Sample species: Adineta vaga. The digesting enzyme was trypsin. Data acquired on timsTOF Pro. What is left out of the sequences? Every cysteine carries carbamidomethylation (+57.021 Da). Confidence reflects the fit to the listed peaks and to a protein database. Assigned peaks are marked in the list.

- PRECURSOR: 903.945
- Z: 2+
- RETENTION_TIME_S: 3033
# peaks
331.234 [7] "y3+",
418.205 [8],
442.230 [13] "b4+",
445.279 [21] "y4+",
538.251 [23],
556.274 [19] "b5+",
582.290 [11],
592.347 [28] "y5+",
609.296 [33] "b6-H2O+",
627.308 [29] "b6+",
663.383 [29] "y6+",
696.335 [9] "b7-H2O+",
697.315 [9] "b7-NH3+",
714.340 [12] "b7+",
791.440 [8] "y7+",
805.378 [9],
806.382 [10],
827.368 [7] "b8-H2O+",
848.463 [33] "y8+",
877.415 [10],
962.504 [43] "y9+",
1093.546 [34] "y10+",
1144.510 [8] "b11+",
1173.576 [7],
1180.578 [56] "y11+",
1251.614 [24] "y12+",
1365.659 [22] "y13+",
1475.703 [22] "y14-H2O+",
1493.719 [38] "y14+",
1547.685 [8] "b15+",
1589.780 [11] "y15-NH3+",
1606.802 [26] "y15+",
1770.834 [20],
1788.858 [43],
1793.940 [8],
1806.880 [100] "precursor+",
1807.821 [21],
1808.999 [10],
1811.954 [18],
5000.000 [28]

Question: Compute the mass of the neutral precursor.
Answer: Taking the proton mass 1.00728 off the m/z and then multiplying by 2 gives 1805.875 Da.

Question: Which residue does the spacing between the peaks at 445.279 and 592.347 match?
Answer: The spacing comes out at 147.068. That corresponds to phenylalanine (F), residue mass 147.068.

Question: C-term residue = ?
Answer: K (lysine).

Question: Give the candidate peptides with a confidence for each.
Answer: EALQNASMNGQAFNALK
ID confidence: 99%

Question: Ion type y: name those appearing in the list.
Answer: y3, y4, y5, y6, y7, y8, y9, y10, y11, y12, y13, y14 and y15.

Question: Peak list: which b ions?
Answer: b4, b5, b6, b7, b11 and b15.